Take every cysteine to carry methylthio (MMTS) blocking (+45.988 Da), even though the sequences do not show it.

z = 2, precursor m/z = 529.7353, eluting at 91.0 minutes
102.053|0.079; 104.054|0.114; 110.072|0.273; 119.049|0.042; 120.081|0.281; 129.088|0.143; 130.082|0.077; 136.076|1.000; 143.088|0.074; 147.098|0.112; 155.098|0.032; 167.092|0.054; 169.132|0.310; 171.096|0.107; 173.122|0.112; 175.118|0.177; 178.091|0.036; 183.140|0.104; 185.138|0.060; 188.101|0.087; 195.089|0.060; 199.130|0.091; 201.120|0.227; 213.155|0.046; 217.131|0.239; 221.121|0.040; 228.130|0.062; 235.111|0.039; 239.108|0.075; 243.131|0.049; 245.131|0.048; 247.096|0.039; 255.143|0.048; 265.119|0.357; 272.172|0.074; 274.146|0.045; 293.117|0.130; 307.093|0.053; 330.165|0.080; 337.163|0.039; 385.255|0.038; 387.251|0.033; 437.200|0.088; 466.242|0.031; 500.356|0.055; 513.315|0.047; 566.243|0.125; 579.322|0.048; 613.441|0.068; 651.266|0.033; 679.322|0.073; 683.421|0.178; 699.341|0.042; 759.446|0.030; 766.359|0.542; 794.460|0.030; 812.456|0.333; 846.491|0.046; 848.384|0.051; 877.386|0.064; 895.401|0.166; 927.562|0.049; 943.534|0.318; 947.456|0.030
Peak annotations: 175.118 [y1 +R], 437.200 [y3 +LC], 566.243 [y4 +E], 679.322 [y5 +L], 766.359 [y6 +S], 895.401 [y7 +E], 293.117 [b2 +YE], 307.093 [y2-NH3], 877.386 [y7-H2O], 265.119 [a2], 330.165 [int. ESL], 136.076 [immonium Y]
Proposed sequence: YESLELCR (99%)
Chemical formula: C44H71N11O15S2
Error: -1.1 ppm
Matched intensity: 37%
Cleavages seen: 6 of 7
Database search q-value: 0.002
Precursor neutral mass: 1057.456 Da

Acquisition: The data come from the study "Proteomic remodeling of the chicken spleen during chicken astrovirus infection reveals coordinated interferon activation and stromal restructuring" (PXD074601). The biological source of the sample is Gallus gallus. Sample details: strain: specific-pathogen-free White Leghorn; material: spleen; time: 4 days post-infection. The protease used was trypsin. The instrument in this experiment was Q Exactive.